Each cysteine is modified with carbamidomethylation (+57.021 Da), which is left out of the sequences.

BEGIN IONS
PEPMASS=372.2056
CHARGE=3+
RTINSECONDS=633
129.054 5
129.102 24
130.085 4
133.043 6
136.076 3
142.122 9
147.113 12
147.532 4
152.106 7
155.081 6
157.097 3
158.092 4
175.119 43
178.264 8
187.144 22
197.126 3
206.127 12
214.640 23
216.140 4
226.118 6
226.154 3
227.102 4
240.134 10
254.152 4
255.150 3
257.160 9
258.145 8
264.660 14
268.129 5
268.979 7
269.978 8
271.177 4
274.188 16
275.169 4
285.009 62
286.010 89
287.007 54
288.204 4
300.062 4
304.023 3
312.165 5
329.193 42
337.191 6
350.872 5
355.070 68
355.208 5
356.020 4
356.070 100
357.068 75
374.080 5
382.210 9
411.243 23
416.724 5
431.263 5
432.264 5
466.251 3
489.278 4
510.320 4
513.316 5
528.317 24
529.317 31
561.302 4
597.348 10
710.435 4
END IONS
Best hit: M[+15.9949]KELSVHVR [0.85]
Modifications: oxidation on M1
Molecular formula: C47H83N15O14S
Calculated mass: 1113.5965 Da
Matched intensity: 13%
Cleavages seen: 6 of 8
Source protein: ATP-binding cassette sub-family A member 6 (Abca6, Q8K441)
Precursor neutral mass: 1113.595 Da
Fragment annotation: y1-NH3 = 158.092, y1 = 175.119, y3++ = 206.127, y2-NH3 = 257.160, y2 = 274.188, precursor-CH4SO+++ = 350.872, y3 = 411.243, y4 = 510.320, y5 = 597.348, y6 = 710.435

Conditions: Organism(s): Mus musculus. Experimental condition: material: liver; time: adult; extract: 80S ribosome (monosome) proteins. The enzyme used for digestion was trypsin. Acquisition: HCD on Orbitrap Fusion Lumos.